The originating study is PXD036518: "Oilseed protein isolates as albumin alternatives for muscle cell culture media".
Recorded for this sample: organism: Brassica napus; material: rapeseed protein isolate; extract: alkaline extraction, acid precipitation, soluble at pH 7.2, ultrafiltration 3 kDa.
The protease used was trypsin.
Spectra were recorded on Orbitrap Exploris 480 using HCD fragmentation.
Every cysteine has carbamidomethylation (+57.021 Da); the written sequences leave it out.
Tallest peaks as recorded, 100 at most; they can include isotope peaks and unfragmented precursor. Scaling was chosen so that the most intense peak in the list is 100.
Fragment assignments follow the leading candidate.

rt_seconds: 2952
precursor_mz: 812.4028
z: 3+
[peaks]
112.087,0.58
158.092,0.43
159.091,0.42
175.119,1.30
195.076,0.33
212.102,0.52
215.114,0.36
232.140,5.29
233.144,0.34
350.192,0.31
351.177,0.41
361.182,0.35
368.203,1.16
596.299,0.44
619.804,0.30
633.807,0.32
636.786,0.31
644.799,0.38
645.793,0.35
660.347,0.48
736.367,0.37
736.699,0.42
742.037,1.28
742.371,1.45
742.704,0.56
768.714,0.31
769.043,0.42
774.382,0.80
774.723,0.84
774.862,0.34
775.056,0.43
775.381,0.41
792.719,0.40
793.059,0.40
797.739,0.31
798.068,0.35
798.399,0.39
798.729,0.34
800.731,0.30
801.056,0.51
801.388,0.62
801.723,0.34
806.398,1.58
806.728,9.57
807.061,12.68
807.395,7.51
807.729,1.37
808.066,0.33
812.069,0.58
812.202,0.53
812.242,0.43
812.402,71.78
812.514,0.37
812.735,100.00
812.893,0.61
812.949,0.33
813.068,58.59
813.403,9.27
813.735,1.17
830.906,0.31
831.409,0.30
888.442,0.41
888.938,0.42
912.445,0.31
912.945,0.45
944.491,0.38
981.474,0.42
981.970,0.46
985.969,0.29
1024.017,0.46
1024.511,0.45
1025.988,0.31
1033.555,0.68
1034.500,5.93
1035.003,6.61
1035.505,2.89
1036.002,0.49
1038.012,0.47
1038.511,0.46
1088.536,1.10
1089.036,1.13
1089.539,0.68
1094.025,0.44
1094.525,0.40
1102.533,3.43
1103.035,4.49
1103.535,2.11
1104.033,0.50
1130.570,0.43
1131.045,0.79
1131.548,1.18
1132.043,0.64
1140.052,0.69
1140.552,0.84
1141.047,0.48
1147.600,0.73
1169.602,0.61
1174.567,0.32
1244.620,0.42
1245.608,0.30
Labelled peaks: none made
Sequences that fit: unknown
Observed mass: 2434.187 Da